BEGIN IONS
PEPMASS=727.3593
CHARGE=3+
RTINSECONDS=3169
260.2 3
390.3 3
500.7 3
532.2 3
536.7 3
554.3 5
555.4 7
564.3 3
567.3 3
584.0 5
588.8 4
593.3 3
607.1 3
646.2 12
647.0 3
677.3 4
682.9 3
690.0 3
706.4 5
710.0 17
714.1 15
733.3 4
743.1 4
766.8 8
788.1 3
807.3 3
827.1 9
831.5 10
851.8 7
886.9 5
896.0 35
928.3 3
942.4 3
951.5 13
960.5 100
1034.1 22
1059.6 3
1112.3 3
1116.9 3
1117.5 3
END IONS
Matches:
- IFEEELQDLHVLFSEM[+15.9949]GK, near certain
Modifications: oxidation on M16; Calculated monoisotopic mass: 2179.0507 Da; Mass error: +2.5 ppm; Share of listed intensity explained: 76%; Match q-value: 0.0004; Protein: Phosphate-specific transport system accessory protein PhoU (C8U37_106149, A0A2T5IMH4); Residues: 4-21; Species: Trichococcus patagoniensis; Order not shown by the fragments: H10-V11, S14-K18
Fragment matches:
567.3  y5
714.1  y6
827.1  y7
532.2  y9++
588.8  y10++
646.2  y11++
710.0  y12++
766.8  y13++
831.5  y14++
896.0  y15++
960.5  y16++
1034.1  y17++
1117.5  b9
677.3  b11++
807.3  b13++
951.5  y16-H2O++
743.1  b6-H2O

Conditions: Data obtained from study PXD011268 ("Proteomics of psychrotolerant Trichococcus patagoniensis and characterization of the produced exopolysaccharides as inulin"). Source organism: Trichococcus patagoniensis. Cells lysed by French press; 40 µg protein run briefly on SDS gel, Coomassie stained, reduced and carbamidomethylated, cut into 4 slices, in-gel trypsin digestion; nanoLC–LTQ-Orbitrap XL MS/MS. Conditions of this sample: strain: DSM 18806T; material: cells; treatment: growth at 30 °C; extract: French press lysate, in-gel tryptic digest; fraction: gel slice c. The peptides result from digestion with trypsin. Peptide fragmentation: CID. Fragment tolerance: 0.5 m/z.